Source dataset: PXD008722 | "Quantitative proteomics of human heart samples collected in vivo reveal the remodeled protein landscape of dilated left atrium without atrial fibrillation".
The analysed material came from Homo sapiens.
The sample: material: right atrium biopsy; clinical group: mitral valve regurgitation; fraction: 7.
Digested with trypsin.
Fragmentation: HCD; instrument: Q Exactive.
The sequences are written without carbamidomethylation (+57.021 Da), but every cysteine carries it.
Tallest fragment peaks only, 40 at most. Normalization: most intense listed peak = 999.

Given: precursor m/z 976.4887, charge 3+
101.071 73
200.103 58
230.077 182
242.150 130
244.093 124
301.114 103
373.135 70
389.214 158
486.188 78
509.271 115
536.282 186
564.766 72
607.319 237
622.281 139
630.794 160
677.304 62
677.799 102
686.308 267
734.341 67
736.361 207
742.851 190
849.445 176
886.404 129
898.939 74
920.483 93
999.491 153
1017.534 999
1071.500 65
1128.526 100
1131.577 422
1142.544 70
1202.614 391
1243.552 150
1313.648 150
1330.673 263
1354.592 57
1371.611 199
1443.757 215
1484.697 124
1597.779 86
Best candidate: DNANANKGTLEDQIIQANPALEAFGNAK
How sure: 0.99
Modified residues: none
Formula: C124H199N37O45
Theoretical neutral mass: 2926.4421 Da
Cleavages seen: 18 of 27
From protein: Myosin-6 (MYH6, P13533)
Protein positions: 208-235
Observed mass: 2926.444 Da
Peak annotations:
1017.53  y10
1131.58  y11
1202.61  y12
686.31  b13^2
1330.67  y13
607.32  y6
1443.76  y14
736.36  y7
1371.61  b13
742.85  b14^2
536.28  y5
230.08  b2
849.45  y8
389.21  y4
999.49  b10
1313.65  y13-17
1243.55  b12
622.28  b12^2
242.15  QI internal
886.40  b9
1484.70  b14
244.09  DQ internal
509.27  y10^2
301.11  b3
677.80  b13-17^2
1128.53  b11
920.48  y9
1597.78  b15
898.94  b17^2
101.07  Q immonium
564.77  b11^2
373.14  EDQ internal
734.34  b14-17^2
677.30  b13-18^2
200.10  QA internal
1354.59  b13-17